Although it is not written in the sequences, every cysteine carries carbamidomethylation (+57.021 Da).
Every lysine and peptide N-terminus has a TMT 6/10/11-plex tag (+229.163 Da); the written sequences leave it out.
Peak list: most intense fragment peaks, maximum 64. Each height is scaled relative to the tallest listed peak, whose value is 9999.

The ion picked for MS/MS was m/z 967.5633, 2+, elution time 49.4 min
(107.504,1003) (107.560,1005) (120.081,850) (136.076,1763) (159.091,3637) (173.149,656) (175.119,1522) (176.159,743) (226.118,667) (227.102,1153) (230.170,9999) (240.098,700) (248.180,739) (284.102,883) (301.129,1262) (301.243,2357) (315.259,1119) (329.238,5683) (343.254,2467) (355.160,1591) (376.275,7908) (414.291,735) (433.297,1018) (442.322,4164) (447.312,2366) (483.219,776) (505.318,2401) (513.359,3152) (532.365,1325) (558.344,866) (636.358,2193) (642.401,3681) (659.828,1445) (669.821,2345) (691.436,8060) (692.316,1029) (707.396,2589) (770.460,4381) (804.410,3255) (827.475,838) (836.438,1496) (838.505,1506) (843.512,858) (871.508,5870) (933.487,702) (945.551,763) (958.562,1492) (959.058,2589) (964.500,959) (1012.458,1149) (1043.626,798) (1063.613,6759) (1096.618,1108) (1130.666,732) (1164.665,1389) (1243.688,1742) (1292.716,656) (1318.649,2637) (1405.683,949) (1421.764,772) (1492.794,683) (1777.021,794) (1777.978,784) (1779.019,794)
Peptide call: VLAEQTPQFPFAK
Chance of being right: 0.99
Mods: only the fixed ones | Formula: C86[13C]8H146N18[15N]2O23 | Calculated mass: 1933.1079 Da | Mass error: +2.2 ppm | Backbone bonds with an ion: 10 of 12 | Observed mass: 1933.112 Da
Peak annotations:
376.275 → y1
447.312 → y2
691.436 → y4
838.505 → y5
1063.613 → y7
1164.665 → y8
1292.716 → y9
1421.764 → y10
1492.794 → y11
329.238 → b1
442.322 → b2
513.359 → b3
642.401 → b4
770.460 → b5
871.508 → b6
1096.618 → b8
1243.688 → b9
301.243 → a1
843.512 → a6
958.562 → precursor-H2O++
226.118 → int PQ
120.081 → imm(F)
230.170 → cleaved tag
959.058 → precursor-H2O++ M+1

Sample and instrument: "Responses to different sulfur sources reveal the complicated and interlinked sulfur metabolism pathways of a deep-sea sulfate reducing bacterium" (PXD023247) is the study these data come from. Sample from Oceanidesulfovibrio marinus. Experimental condition: run type: fraction series; strain: CS1; material: cells. Protein digestion was performed with trypsin. The spectra come from Q Exactive Plus, and fragmentation was by HCD.